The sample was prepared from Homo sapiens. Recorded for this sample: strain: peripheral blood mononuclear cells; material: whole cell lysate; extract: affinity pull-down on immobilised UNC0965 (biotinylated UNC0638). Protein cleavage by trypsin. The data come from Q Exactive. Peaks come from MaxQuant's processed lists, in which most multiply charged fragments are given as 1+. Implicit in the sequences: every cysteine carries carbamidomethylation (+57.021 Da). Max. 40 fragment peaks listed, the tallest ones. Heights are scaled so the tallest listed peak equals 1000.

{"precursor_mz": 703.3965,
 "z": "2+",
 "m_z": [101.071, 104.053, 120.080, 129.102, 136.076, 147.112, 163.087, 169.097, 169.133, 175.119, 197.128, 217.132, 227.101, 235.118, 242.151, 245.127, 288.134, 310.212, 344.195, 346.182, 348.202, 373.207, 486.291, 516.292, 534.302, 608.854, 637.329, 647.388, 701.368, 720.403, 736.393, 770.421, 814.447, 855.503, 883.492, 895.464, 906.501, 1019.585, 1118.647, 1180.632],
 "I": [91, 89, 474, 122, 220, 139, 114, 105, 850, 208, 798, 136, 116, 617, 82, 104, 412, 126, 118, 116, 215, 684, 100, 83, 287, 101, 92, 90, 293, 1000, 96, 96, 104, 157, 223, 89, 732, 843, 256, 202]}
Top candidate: [Carbamyl]-FPVISVPHLPEK
Reliability: uncertain, 50%
Alternatives: anything else, uncertain, 50%
Measured neutral mass: 1404.778 Da
Ion assignments:
imm. F	120.080
y1-H2O	129.102
y1	147.112
a1	163.087
PV-CO internal	169.133
PV internal	197.128
PE internal	227.101
PH internal	235.118
b2	288.134
PVI internal	310.212
PHL internal	348.202
y3	373.207
y4	486.291
y6	720.403
y8	906.501
y9	1019.585
y10	1118.647